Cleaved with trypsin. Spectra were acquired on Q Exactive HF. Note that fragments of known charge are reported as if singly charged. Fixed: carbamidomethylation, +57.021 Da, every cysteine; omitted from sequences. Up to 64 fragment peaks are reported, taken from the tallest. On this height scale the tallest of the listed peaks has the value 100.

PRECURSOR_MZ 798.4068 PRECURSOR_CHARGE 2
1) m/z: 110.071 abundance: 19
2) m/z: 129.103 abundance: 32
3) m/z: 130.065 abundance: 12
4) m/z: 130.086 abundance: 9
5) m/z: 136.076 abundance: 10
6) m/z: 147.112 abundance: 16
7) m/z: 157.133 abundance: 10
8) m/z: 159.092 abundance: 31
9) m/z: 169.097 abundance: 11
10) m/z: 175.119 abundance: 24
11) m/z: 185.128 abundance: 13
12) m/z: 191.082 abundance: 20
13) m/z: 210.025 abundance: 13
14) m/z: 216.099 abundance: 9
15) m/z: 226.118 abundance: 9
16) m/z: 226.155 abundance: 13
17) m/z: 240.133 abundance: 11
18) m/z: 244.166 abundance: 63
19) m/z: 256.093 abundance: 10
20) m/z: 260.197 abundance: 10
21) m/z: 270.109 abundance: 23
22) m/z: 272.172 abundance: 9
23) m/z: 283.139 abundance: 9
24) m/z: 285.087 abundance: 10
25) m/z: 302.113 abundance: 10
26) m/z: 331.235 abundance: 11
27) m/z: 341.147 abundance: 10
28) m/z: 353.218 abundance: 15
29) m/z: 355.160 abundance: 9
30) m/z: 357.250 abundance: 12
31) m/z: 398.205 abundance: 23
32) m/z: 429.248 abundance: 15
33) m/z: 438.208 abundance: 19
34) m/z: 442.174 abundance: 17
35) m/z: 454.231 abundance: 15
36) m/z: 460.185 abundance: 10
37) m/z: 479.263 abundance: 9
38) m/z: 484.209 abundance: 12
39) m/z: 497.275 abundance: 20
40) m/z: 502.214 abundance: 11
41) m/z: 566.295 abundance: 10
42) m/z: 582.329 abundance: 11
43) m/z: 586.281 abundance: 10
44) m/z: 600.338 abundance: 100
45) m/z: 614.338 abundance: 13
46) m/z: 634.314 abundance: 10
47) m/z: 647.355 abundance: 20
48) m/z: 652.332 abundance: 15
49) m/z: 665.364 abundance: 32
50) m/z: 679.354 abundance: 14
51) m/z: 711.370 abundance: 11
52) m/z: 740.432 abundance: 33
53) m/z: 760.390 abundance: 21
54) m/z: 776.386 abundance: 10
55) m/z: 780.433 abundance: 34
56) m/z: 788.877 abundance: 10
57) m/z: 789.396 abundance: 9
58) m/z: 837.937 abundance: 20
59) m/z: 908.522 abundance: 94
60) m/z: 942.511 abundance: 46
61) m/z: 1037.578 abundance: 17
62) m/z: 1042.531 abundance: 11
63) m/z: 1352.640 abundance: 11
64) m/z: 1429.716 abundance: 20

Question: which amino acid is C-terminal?
Lysine (K)

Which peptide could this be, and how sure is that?
WDGTVEPAPGDKVPK (prob. 99%)

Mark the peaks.
129.103 = y1-18 | 130.086 = y1-17 | 147.112 = y1 | 159.092 = imm W | 226.118 = int. APG | 226.155 = y2-18 | 244.166 = y2 | 270.109 = int. PGD | 302.113 = b2 | 341.147 = int. APGD | 398.205 = int. PGDK | 442.174 = b4-18 | 460.185 = b4 | 497.275 = int. PGDKV | 566.295 = int. PAPGDK | 740.432 = y7 | 789.396 = parent-18^2 | 908.522 = y9 | 1037.578 = y10 | 1352.640 = b13

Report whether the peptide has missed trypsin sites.
1, namely after K12.

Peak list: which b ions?
b2, b4 and b13.

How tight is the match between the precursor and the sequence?
Error in ppm: 0.0 (calculated m/z 798.4068).